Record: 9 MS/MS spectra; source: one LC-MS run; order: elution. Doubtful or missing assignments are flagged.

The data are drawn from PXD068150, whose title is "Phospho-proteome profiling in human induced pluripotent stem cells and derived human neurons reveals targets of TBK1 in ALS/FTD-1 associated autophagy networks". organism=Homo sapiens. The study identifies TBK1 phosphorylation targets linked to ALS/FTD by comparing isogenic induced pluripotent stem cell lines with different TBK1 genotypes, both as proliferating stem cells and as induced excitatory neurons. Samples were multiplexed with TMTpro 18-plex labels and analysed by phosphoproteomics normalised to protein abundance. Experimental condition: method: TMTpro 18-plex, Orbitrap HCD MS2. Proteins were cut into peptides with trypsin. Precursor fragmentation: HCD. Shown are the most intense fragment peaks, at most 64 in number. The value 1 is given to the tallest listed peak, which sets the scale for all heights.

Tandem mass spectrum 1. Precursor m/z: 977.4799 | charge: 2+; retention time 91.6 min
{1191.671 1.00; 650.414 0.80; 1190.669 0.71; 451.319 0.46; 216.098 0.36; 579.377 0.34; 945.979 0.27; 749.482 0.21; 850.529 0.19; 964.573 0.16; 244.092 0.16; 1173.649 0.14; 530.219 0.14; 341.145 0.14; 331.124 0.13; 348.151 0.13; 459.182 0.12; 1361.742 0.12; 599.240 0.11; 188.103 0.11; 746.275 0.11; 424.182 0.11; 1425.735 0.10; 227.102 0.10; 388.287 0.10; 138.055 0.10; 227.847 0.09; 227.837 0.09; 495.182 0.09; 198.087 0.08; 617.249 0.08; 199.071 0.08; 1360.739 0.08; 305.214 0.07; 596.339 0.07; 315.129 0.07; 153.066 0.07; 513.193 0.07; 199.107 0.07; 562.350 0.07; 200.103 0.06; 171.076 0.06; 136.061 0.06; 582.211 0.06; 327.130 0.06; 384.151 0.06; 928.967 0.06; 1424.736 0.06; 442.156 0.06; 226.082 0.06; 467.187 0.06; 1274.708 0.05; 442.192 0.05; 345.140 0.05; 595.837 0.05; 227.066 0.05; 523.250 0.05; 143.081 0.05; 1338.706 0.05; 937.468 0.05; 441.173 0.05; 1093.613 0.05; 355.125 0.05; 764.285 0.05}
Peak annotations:
ion	m/z
y1	451.319
y2	579.377
y3	650.414
y4	749.482
y5	850.529
y6	964.573
y7	1093.613
y8	1190.669
y8^2+	595.837
y10	1424.736
b2	216.098
b3	331.124
b4	459.182
b5	530.219
b6	617.249
b7	764.285
y2-NH3	562.350
y8-NH3	1173.649
y10-CH4SO	1360.739
b2-H2O	198.087
b2-NH3	199.071
b4-H2O	441.173
b4-NH3	442.156
b5-NH3	513.193
b6-H2O	599.240
b7-H2O	746.275
a2	188.103
internal PE-CO	199.107
internal QA	200.103
internal PE	227.102
internal DQ	244.092
internal DQA	315.129
internal TDQ-H2O	327.130
internal PEN	341.145
internal TDQ	345.140
internal PENT	442.192
tag ion	305.214
y8^2+ iso1	596.339
y8 iso1	1191.671
y10-CH4SO iso1	1361.742
Best match: NTDQASM[Oxidation]PENTVAQK[TMTpro]
Confidence: very strong, 99%
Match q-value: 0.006 | Order not fixed by the main ion series: N1-T2

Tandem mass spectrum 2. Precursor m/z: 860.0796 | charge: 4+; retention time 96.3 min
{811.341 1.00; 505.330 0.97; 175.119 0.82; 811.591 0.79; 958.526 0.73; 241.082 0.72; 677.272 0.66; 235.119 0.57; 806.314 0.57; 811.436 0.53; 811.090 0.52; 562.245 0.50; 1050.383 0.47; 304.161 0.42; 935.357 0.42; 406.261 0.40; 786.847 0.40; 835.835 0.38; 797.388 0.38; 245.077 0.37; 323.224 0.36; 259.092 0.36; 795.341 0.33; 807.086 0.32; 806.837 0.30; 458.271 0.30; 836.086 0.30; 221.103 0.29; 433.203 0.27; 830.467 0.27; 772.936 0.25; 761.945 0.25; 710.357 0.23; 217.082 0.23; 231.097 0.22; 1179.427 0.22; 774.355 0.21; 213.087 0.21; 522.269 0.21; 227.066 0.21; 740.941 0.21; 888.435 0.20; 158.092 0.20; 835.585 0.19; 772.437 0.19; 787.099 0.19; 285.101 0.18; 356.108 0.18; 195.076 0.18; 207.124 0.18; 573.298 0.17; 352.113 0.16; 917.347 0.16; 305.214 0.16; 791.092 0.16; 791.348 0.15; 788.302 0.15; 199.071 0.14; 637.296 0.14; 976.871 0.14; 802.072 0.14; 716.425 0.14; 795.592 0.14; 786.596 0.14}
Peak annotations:
ion	m/z
y1	175.119
y4	522.269
y5	637.296
y6	774.355
b1	406.261
b2	505.330
b4	716.425
b6	830.467
b7	958.526
y1-NH3	158.092
y4-CH4SO	458.271
y5-CH4SO	573.298
y6-CH4SO	710.357
p-H3PO4^4+	835.585
tag ion	305.214
p-H3PO4^4+ iso1	835.835
p-H3PO4^4+ iso2	836.086
Best match: [TMTpro]-TVPNGGQPHS[Phospho]EDDS[Phospho]SEEEHS[Phospho]HDSM[Oxidation]IR
Confidence: very weak, 25%
Competing matches: [TMTpro]-TVPNGGQPHS[Phospho]EDDSS[Phospho]EEEHS[Phospho]HDSM[Oxidation]IR, very weak, 25%; [TMTpro]-TVPNGGQPHSEDDS[Phospho]S[Phospho]EEEHS[Phospho]HDSM[Oxidation]IR, very weak, 20%; [TMTpro]-TVPNGGQPHS[Phospho]EDDS[Phospho]S[Phospho]EEEHSHDSM[Oxidation]IR, very weak, 15%

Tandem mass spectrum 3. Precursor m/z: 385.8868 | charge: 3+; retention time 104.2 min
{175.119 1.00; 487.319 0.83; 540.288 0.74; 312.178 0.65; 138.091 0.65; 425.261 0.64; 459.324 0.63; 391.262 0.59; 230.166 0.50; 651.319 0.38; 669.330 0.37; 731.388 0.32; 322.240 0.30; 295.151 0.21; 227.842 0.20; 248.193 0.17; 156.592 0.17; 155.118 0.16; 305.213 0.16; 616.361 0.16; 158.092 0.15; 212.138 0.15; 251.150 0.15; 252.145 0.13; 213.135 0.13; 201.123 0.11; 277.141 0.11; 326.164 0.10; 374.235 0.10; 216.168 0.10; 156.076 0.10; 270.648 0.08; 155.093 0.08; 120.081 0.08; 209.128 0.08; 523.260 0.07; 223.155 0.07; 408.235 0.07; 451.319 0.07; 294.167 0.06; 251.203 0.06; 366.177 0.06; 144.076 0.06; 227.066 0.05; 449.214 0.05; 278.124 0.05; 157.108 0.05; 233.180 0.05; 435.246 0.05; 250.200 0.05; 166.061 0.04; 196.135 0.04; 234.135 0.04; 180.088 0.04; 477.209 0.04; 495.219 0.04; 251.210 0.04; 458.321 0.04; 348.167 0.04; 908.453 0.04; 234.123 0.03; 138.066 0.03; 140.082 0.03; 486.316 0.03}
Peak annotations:
ion	m/z
y1	175.119
y2	312.178
y2^2+	156.592
y3	425.261
y3^2+	213.135
y4	540.288
y4^2+	270.648
y5	669.330
b1	374.235
b2	487.319
b3	616.361
b4	731.388
y1-H2O	157.108
y1-NH3	158.092
y2-H2O	294.167
y2-NH3	295.151
y3-NH3	408.235
y4-NH3	523.260
y5-H2O	651.319
y5-H2O^2+	326.164
a2	459.324
internal LH-CO	223.155
internal LH	251.150
internal DLH	366.177
internal EDLH	495.219
tag ion	305.213
Best match: [TMTpro]-S[Dehydrated]IEDLHR
Confidence: weak, 45%
Competing matches: [TMTpro]-S[Dehydrated]LEDIHR, weak, 45%

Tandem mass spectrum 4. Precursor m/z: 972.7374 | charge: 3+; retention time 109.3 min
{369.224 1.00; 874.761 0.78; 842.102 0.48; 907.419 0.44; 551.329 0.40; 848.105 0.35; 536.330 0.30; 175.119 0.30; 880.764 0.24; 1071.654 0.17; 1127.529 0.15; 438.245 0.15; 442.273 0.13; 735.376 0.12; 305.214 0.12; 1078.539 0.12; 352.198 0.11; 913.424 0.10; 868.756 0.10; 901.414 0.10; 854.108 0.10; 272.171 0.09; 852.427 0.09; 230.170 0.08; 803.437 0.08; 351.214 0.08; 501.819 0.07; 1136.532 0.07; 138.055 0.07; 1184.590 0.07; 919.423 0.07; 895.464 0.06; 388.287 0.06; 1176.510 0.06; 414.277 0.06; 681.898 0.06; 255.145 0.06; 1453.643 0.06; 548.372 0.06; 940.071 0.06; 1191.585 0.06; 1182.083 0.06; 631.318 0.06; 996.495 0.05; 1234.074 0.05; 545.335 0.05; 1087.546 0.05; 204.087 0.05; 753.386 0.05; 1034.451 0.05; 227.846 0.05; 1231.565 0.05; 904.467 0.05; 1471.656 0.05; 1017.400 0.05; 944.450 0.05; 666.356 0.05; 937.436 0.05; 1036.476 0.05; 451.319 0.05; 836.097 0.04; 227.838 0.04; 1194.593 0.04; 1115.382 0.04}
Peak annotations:
ion	m/z
y1	175.119
y2	272.171
y3	369.224
b1	442.273
b3^2+	501.819
b9^2+	852.427
y2-NH3	255.145
y3-H2O	351.214
y3-NH3	352.198
y4-H3PO4	438.245
y5-H3PO4	551.329
y6-H3PO4	666.356
y9-H3PO4	1115.382
b4-H3PO4	1071.654
b4-H3PO4^2+	536.330
b7-H3PO4^2+	681.898
b9-H3PO4^2+	803.437
b11-H3PO4^2+	944.450
a1	414.277
p-H3PO4^3+	940.071
tag ion	305.214
Best match: [TMTpro]-HK[TMTpro]QS[Phospho]PGHQDS[Phospho]DS[Phospho]DLS[Phospho]PPR
Confidence: strong, 90%
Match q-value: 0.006 | Order not fixed by the main ion series: K2-Q3, S4-D9, S10-S15

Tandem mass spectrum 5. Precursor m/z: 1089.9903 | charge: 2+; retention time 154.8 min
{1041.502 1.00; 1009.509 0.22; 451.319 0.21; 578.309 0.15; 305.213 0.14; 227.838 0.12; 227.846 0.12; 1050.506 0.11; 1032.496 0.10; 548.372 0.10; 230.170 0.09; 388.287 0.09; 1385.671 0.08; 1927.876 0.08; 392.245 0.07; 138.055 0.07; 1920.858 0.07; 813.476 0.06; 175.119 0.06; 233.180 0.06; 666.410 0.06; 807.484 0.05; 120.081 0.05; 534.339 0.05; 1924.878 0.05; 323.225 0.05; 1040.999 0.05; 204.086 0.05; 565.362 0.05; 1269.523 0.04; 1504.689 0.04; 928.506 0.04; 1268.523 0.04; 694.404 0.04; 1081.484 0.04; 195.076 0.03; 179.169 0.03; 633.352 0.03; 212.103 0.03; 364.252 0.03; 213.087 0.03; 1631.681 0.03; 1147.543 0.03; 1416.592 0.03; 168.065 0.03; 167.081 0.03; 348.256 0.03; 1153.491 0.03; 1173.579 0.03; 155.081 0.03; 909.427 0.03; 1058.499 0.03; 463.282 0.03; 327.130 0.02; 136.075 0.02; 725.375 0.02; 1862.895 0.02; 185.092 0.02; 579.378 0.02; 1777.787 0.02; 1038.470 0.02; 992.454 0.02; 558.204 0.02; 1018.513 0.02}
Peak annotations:
ion	m/z
y1	451.319
y2	579.378
y3	666.410
y4	813.476
y5	928.506
b1	392.245
b2	463.282
b3	578.309
b4	725.375
b6-H3PO4	909.427
b7-H3PO4	1038.470
b8-H3PO4	1153.491
b9-H3PO4	1268.523
a1	364.252
p-H3PO4^2+	1040.999
p-NH3^2+	1081.484
immonium F	120.081
tag ion	305.213
b9-H3PO4 iso1	1269.523
Best match: [TMTpro]-SADFS[Phospho]DEDDFSQK[TMTpro]
Confidence: very strong, 99%
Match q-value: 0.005 | Termini: one end was not made by the enzyme | Order not fixed by the main ion series: S5-D8

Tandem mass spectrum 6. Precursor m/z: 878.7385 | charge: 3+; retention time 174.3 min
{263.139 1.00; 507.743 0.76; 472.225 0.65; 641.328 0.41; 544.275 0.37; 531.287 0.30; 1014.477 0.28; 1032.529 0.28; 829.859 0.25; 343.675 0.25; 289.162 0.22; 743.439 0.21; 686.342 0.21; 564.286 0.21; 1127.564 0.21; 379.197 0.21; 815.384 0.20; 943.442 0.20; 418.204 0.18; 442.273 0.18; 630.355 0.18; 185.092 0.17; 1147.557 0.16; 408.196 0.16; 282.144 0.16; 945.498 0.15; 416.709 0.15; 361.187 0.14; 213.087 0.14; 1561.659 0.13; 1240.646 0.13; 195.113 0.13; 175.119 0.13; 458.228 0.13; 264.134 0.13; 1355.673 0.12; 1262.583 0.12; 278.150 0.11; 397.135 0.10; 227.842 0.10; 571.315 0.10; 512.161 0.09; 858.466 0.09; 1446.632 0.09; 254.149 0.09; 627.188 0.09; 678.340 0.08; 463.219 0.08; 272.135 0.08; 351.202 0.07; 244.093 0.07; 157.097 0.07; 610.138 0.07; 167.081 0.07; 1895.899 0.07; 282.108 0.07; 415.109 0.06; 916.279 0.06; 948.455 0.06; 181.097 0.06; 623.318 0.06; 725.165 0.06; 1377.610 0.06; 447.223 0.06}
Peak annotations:
ion	m/z
y2	263.139
y4	447.223
y5	544.275
y6	641.328
b1	442.273
b2	571.315
b3	686.342
b3^2+	343.675
b4	815.384
b4^2+	408.196
b5	943.442
b5^2+	472.225
b6	1014.477
b6^2+	507.743
b7	1127.564
b7^2+	564.286
b8	1240.646
b9	1355.673
b9^2+	678.340
y6-H2O	623.318
b5-H2O^2+	463.219
b14-H3PO4	1895.899
b14-H3PO4^2+	948.455
internal PS-CO	157.097
internal PS-H2O	167.081
internal PS	185.092
internal PP	195.113
internal DQ	244.093
internal PPS-H2O	264.134
internal PPS	282.144
internal PPPS	379.197
Best match: [TMTpro]-HEDEQALLDQNS[Phospho]QTPPPSPF
Confidence: moderate, 70%
Competing matches: [TMTpro]-HEDEQALLDQNSQT[Phospho]PPPSPF, very weak, 25%

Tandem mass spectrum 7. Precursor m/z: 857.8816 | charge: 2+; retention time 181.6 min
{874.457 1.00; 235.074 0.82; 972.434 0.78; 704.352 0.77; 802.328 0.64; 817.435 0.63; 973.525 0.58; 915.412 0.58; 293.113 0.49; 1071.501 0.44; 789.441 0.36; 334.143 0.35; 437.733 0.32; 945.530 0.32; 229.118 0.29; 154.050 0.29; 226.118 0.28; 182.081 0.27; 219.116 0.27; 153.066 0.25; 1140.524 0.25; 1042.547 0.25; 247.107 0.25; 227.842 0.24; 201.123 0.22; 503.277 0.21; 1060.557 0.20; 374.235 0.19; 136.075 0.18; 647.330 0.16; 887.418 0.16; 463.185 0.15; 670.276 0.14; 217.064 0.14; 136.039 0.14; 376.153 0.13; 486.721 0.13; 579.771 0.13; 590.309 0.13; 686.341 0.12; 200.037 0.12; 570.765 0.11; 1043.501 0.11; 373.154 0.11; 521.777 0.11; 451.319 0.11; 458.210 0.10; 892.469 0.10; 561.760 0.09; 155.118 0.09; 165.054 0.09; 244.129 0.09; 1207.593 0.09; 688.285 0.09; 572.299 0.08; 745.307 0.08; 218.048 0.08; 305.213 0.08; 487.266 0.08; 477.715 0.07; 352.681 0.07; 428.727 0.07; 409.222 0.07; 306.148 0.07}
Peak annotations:
ion	m/z
y1	182.081
b3	688.285
b4	745.307
b5	802.328
b6	915.412
b7	972.434
b8	1071.501
y2-H2O	293.113
b2-H3PO4	503.277
b3-H3PO4	590.309
b3-H2O	670.276
b4-H3PO4	647.330
b5-H3PO4	704.352
b6-H3PO4	817.435
b7-H3PO4	874.457
b8-H3PO4	973.525
b9-H3PO4	1060.557
b9-H2O	1140.524
b10-H3PO4	1207.593
a6	887.418
a8	1043.501
internal VE-CO	201.123
internal SM[Oxidation]-H2O	217.064
internal GVS-H2O	226.118
internal VE	229.118
internal SM[Oxidation]	235.074
internal GVS	244.129
internal VSM[Oxidation]	334.143
internal M[Oxidation]VE	376.153
internal SM[Oxidation]VE	463.185
immonium Y	136.075
tag ion	305.213
Best match: [TMTpro]-S[Phospho]ESGGLGVSM[Oxidation]VEY
Confidence: very strong, 98%
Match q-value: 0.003 | Termini: one end was not made by the enzyme | Order not fixed by the main ion series: S1-S3, S9-E12

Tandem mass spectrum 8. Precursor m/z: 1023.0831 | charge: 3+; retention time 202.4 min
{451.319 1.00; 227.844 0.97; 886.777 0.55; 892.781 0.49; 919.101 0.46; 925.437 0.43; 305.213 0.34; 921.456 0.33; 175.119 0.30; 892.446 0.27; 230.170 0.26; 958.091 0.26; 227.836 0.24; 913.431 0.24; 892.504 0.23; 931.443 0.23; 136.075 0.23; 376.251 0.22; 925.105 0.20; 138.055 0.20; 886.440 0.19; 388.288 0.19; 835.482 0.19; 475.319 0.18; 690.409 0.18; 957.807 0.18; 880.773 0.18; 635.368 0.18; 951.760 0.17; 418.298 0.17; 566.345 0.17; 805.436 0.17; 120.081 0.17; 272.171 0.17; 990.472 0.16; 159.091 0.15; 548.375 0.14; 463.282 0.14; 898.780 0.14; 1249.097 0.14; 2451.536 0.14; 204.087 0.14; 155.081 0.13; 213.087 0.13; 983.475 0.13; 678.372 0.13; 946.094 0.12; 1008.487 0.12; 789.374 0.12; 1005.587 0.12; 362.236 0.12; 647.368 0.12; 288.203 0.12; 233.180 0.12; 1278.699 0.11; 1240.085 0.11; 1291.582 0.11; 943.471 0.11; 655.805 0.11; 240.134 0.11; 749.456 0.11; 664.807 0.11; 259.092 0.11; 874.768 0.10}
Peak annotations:
ion	m/z
y1	451.319
y2	566.345
y6	990.472
b1	376.251
b2	463.282
b4	678.372
b6	921.456
b7	1008.487
y3-H3PO4	635.368
y5-H3PO4	835.482
y6-H3PO4	892.504
y7-H3PO4	1005.587
b10-H3PO4^2+	664.807
immonium F	120.081
tag ion	305.213
Best match: [TMTpro]-ASTNNESS[Phospho]NHS[Phospho]FGS[Phospho]LGSLS[Phospho]DK[TMTpro]
Confidence: strong, 90%
Competing matches: [TMTpro]-ASTNNES[Phospho]SNHS[Phospho]FGS[Phospho]LGSLS[Phospho]DK[TMTpro], very weak, 5%
Order not fixed by the main ion series: T3-N4, N5-E6, S8-L15, G16-S19

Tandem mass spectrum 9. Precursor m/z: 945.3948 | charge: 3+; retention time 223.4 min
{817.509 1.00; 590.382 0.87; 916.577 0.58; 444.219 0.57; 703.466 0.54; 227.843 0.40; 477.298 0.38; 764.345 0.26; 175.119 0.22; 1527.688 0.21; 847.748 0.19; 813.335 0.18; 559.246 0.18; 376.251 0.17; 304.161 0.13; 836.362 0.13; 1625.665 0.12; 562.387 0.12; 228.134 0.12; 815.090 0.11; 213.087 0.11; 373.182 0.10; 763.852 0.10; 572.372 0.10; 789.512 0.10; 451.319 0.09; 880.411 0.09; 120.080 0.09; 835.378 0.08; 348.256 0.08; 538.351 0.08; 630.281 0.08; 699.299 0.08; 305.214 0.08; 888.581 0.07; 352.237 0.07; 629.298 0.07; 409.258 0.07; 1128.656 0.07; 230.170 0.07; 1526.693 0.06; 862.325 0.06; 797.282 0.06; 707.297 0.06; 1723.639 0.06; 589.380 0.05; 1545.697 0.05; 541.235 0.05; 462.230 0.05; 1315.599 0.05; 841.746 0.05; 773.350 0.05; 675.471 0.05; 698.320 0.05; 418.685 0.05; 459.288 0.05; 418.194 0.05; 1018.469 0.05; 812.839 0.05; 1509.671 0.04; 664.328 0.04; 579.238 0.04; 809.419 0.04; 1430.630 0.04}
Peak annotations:
ion	m/z
y1	175.119
y2	304.161
b1	376.251
b2	477.298
b3	590.382
b4	703.466
b5	817.509
b6	916.577
b8	1128.656
y3-H3PO4	373.182
y4-H3PO4	444.219
y6-H3PO4	629.298
b2-H2O	459.288
b3-H2O	572.372
a1	348.256
a3	562.387
a4	675.471
a5	789.512
a6	888.581
internal PD	213.087
internal LN	228.134
tag ion	305.214
Best match: [TMTpro]-ATLLNVPDLS[Phospho]DS[Phospho]IHS[Phospho]ANAS[Phospho]ER
Confidence: weak, 60%